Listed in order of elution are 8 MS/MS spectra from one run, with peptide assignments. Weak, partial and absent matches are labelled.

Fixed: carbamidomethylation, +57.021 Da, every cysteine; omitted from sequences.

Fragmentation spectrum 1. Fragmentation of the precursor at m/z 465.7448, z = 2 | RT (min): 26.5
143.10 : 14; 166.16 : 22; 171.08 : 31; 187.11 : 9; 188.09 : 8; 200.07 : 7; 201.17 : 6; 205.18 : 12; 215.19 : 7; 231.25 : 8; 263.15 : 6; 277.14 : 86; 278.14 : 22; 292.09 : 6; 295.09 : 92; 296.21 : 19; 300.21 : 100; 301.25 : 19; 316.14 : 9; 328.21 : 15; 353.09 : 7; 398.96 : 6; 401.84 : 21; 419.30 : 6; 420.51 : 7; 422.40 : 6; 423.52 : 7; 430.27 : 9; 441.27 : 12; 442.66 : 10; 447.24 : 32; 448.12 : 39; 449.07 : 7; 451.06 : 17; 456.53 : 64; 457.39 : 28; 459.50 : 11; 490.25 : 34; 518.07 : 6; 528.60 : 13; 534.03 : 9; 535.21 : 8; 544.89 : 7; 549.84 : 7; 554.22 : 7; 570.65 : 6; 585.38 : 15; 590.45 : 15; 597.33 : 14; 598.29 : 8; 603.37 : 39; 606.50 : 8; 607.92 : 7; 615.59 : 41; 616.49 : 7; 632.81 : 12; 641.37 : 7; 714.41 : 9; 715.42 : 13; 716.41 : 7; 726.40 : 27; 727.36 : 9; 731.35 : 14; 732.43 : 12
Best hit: AGAQLREW
Confidence: 0.99
Molecular formula: C41H63N13O12 | Share of listed intensity explained: 27% | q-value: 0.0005 | Observed mass: 929.475 Da
Peak assignments: 187.11 = y1-H2O, 200.07 = b3, 205.18 = y1, 316.14 = y2-H2O, 328.21 = b4, 401.84 = y6 2+, 430.27 = y7 2+, 441.27 = b5, 456.53 = parent-H2O 2+, 490.25 = y3, 597.33 = b6, 603.37 = y4, 714.41 = y5-NH3, 726.40 = b7, 727.36 = b7 iso1, 731.35 = y5

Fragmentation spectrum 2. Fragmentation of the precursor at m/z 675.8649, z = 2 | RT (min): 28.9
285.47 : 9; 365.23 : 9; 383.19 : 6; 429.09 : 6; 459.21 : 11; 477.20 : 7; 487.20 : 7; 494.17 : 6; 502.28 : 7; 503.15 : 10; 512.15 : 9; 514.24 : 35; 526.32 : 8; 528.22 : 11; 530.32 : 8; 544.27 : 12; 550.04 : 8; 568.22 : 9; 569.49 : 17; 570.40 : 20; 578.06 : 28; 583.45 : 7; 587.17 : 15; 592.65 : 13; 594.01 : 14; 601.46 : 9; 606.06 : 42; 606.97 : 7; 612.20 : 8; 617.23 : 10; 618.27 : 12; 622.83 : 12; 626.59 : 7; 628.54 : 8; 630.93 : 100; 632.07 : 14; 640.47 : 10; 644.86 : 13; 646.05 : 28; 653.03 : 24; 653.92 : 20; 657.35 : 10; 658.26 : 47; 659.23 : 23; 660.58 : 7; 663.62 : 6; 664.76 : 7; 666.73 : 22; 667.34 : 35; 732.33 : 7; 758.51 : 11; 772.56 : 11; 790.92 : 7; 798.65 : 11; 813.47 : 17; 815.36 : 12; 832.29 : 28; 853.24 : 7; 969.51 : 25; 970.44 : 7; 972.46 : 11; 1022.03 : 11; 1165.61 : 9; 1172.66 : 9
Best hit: GKPVPGHVTVSIC
Confidence: 0.99
Molecular formula: C59H99N17O17S | Share of listed intensity explained: 14% | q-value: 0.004 | Observed mass: 1349.715 Da
Peak assignments: 365.23 = b4-NH3, 583.45 = y11 2+, 667.34 = parent-H2O 2+, 772.56 = b8, 815.36 = y7, 969.51 = y9, 970.44 = y9 iso1, 972.46 = b10, 1165.61 = y11, 1172.66 = b12

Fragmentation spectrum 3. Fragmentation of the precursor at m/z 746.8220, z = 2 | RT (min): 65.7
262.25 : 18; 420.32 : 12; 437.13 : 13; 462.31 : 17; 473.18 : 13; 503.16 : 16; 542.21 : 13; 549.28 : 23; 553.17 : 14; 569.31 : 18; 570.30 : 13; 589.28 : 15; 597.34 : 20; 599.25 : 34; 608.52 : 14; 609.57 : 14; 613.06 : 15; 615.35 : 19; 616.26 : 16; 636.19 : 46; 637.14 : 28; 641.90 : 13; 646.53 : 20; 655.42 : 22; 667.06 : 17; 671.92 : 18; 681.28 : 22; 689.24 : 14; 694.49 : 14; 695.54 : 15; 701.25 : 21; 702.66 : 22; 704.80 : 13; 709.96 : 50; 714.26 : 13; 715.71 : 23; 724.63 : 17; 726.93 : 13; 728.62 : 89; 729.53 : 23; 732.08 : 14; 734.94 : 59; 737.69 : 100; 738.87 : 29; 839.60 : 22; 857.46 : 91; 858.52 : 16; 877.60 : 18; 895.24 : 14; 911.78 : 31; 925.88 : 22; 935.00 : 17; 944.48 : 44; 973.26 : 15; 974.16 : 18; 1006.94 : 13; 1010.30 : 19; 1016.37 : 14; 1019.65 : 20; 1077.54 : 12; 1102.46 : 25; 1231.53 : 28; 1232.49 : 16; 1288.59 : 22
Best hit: HIDYNN(deam)VSSAEGW
Confidence: 0.55
Not ruled out: HIDYN(deam)NVSSAEGW 0.40
Too few site-determining ions to place the modification firmly.
Observed mass: 1491.629 Da
Peak assignments for the first candidate: 262.25 = y2, 462.31 = y4, 549.28 = y5, 615.35 = a5, 636.19 = y6, 737.69 = parent-H2O 2+, 857.46 = b7, 858.52 = b7 iso1, 944.48 = b8, 1102.46 = b10, 1231.53 = b11, 1232.49 = b11 iso1, 1288.59 = b12

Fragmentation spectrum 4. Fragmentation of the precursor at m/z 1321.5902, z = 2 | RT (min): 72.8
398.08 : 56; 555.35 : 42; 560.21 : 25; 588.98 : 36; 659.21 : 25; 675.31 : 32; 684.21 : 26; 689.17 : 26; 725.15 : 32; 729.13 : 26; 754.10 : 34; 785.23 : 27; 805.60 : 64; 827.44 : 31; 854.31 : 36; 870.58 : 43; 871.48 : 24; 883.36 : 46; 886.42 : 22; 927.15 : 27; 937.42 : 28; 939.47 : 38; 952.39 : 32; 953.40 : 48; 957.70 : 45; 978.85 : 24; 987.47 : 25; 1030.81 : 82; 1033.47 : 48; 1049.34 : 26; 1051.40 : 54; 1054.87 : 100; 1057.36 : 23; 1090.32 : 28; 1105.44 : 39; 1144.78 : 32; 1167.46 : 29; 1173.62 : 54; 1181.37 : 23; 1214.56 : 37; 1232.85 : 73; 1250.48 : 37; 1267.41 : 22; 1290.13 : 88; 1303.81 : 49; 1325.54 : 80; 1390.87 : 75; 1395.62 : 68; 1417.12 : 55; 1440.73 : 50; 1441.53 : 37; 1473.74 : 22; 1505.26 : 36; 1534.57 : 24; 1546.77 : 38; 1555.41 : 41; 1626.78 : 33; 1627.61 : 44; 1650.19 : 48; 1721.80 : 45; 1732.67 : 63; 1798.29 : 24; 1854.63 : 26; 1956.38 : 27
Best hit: VDSGNDVTDIADDGCPKPPEIAHGY
Confidence: 0.99
Molecular formula: C111H168N30O43S | Share of listed intensity explained: 19% | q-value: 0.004 | Observed mass: 2641.166 Da
Peak assignments: 560.21 = y5, 659.21 = a7, 689.17 = y6, 870.58 = y16 2+, 883.36 = y8, 886.42 = b9-NH3, 978.85 = y18 2+, 1214.56 = y23 2+, 1325.54 = y12, 1440.73 = y13, 1534.57 = b15, 1555.41 = y14, 1626.78 = y15, 1854.63 = y17

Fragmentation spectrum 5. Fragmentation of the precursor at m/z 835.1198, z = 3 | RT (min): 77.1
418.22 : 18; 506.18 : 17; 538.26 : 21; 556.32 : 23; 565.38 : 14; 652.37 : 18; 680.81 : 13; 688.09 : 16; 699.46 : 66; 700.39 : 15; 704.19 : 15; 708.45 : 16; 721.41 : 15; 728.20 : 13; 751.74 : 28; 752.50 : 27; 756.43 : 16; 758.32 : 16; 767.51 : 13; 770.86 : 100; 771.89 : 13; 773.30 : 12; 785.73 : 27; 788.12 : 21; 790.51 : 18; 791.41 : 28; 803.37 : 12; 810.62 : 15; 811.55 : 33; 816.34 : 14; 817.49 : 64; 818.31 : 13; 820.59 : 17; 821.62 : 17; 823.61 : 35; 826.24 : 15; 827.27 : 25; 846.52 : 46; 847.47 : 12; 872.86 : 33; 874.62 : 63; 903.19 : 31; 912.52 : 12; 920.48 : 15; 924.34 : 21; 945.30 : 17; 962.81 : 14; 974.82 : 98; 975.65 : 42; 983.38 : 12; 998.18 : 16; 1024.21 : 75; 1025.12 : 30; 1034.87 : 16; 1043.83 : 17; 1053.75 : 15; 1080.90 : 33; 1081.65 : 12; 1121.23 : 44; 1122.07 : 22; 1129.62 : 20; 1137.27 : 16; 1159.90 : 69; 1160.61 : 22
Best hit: GQGTLVTVSSASTKGPSVFPLAPSSK
Confidence: 0.99
Molecular formula: C110H183N29O37 | Share of listed intensity explained: 41% | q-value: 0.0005 | Observed mass: 2502.338 Da
Peak assignments: 418.22 = y4, 538.26 = b6-H2O, 556.32 = b6, 688.09 = b15 2+, 699.46 = y7, 700.39 = y7 iso1, 708.45 = y14 2+, 756.43 = b8, 846.52 = y8, 847.47 = y8 iso1, 874.62 = y18 2+, 903.19 = b19 2+, 912.52 = b10-H2O, 924.34 = y19 2+, 974.82 = y20 2+, 1024.21 = y21 2+, 1043.83 = b22 2+, 1080.90 = y22 2+, 1129.62 = y11, 1159.90 = y24 2+

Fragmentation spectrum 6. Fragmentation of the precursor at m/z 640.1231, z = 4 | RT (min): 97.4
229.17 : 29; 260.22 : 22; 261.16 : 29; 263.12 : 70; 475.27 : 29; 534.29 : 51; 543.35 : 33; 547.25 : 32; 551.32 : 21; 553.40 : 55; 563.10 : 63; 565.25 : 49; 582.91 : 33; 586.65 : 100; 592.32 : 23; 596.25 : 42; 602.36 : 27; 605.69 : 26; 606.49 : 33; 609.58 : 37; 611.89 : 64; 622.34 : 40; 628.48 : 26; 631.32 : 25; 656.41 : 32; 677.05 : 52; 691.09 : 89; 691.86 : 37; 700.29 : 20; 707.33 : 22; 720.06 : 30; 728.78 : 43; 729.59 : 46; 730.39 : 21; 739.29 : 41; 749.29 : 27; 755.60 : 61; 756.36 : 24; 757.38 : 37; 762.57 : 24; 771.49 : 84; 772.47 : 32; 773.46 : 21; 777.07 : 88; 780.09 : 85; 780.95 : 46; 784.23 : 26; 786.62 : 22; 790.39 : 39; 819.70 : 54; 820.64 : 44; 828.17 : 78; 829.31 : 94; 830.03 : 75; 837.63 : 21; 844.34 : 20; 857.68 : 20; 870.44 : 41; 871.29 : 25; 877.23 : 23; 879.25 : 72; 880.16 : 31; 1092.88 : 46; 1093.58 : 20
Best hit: VEIEKVVLHPNYHQVDIGLIKL isolated at M+1
Confidence: 0.95
Molecular formula: C119H194N30O32 | Share of listed intensity explained: 26% | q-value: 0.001 | Observed mass: 2556.463 Da (M+1 peak)
Peak assignments: 229.17 = b2, 260.22 = y2, 543.35 = y5, 596.25 = b15 3+, 656.41 = y6, 707.33 = y12 2+, 739.29 = y19 3+, 755.60 = y13 2+, 771.49 = y7, 772.47 = y7 iso1, 777.07 = y20 3+, 780.09 = b13 2+, 844.34 = b14 2+, 870.44 = y8, 871.29 = y8 iso1, 1092.88 = b19 2+

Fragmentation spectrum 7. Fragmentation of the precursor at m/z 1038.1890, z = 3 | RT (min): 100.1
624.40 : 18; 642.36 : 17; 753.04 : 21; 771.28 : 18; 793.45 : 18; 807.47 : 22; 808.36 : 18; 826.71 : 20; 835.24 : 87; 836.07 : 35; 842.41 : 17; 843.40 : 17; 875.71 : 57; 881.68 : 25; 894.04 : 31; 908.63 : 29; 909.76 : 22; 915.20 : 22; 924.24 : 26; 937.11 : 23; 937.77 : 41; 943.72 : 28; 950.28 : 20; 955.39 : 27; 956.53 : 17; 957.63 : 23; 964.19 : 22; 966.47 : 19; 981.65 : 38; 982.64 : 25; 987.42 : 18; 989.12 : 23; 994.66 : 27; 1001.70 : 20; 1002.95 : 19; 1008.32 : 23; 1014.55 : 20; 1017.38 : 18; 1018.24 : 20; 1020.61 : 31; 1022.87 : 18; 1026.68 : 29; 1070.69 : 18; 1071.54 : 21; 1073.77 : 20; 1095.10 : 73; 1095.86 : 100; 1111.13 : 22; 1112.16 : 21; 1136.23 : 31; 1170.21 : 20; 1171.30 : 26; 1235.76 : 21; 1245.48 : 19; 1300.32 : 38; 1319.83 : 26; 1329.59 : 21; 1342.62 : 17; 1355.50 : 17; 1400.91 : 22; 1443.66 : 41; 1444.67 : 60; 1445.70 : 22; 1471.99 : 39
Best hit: AVAATDCIAKEVVDPTKCNLLAEKQYGF isolated at M+1
Confidence: 0.30
Not ruled out: AVAATDCIAKEVVDPTKCN(deam)LLAEKQYGF 0.15
A deamidated peptide is hard to tell from a heavier isotope of the unmodified one.
Observed mass: 3111.545 Da (M+1 peak)
Peak assignments for the first candidate: 624.40 = y5-H2O, 642.36 = y5, 771.28 = y6, 835.24 = y14 2+, 842.41 = y7, 955.39 = y8, 956.53 = y8 iso1, 1001.70 = b10, 1022.87 = b19 2+, 1171.30 = b22 2+, 1235.76 = b23 2+, 1342.62 = y11, 1443.66 = b14

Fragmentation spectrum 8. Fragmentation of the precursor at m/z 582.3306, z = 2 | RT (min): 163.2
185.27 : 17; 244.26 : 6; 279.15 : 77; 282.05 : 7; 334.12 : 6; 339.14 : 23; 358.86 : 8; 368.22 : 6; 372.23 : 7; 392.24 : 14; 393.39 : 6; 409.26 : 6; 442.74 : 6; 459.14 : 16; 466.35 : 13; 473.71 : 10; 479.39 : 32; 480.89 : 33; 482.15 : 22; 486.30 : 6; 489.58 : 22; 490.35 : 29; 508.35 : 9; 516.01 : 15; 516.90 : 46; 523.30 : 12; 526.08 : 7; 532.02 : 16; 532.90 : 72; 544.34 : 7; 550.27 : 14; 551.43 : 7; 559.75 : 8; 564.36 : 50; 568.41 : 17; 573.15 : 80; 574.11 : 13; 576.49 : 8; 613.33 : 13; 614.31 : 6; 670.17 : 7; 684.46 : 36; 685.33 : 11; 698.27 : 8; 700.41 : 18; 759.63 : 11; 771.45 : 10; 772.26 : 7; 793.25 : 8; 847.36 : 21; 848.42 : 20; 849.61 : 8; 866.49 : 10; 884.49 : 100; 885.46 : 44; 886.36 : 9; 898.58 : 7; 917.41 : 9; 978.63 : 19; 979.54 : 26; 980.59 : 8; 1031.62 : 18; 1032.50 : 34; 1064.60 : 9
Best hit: AIPPSFASIFL isolated at M+1
Confidence: 0.99
Molecular formula: C58H87N11O14 | Share of listed intensity explained: 42% | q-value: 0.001 | Observed mass: 1162.647 Da (M+1 peak)
Peak assignments: 185.27 = b2, 279.15 = y2, 392.24 = y3, 466.35 = b5, 479.39 = y4, 550.27 = y5, 573.15 = parent-H2O 2+, 613.33 = b6, 614.31 = b6 iso1, 684.46 = b7, 685.33 = b7 iso1, 771.45 = b8, 866.49 = b9-H2O, 884.49 = b9, 885.46 = b9 iso1, 978.63 = y9, 1031.62 = b10

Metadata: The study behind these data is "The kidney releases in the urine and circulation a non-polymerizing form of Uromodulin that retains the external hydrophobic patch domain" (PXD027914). The sample material stems from Homo sapiens. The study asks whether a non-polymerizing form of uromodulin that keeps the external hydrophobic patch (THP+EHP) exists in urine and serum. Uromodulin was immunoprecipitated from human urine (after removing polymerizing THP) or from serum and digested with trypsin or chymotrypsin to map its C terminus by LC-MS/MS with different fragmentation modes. Sample details: method: Orbitrap Fusion Lumos, chymotrypsin digest, CID. The sample was digested using chymotrypsin. Peptide fragmentation: CID. The fragment scans are low resolution (about ±0.5 m/z).